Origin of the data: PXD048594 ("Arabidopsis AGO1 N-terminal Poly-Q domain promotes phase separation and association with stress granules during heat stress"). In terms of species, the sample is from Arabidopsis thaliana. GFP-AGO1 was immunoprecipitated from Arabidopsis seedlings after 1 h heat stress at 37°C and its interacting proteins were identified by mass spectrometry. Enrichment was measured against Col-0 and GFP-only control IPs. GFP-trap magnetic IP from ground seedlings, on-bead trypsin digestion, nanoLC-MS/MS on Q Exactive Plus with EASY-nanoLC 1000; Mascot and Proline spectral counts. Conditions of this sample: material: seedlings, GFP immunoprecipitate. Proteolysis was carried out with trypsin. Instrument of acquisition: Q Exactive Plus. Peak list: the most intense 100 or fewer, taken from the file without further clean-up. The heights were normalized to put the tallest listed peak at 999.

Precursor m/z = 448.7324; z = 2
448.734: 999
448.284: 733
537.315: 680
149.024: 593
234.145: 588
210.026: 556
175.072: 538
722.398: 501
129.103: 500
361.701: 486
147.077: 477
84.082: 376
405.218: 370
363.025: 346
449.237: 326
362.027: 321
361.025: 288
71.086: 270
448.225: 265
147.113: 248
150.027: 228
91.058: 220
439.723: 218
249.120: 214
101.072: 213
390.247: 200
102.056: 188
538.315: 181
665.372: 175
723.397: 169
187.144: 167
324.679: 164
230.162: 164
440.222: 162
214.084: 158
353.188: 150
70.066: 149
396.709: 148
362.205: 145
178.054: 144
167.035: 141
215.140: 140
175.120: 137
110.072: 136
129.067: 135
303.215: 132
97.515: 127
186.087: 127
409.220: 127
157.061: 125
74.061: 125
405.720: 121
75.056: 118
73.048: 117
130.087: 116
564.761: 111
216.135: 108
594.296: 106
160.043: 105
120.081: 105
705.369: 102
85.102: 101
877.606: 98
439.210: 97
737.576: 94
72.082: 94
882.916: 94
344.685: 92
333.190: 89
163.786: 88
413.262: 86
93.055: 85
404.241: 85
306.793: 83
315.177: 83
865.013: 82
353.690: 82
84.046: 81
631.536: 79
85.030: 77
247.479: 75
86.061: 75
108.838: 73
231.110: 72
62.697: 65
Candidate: SSGQFSRK, 99%
Modified residues: none; Molecular formula: C37H61N13O13; Precursor error: -1.0 ppm; Explained intensity: 46%; Precursor neutral mass: 895.450 Da; Residues the ladder does not order: none
Fragment matches:
immonium Q-NH3	84.05
immonium K-NH3	84.08
immonium Q	101.07
immonium F	120.08
y1-H2O	129.10
y1-NH3	130.09
a2	147.08
y1	147.11
b2-H2O	157.06
b2	175.07
b3-H2O	214.08
y2	303.22
y5-NH3++	324.68
y5++	333.19
y6-NH3++	353.19
y6-NH3++ 13C	353.69
y6++	361.70
y6++ 13C	362.21
y3	390.25
y7-NH3++	396.71
y7++	405.22
y7++ 13C	405.72
prec++	448.73
prec++ 13C	449.24
y4	537.32
y4 13C	538.32
y5	665.37
y6-NH3	705.37
y6	722.40
y6 13C	723.40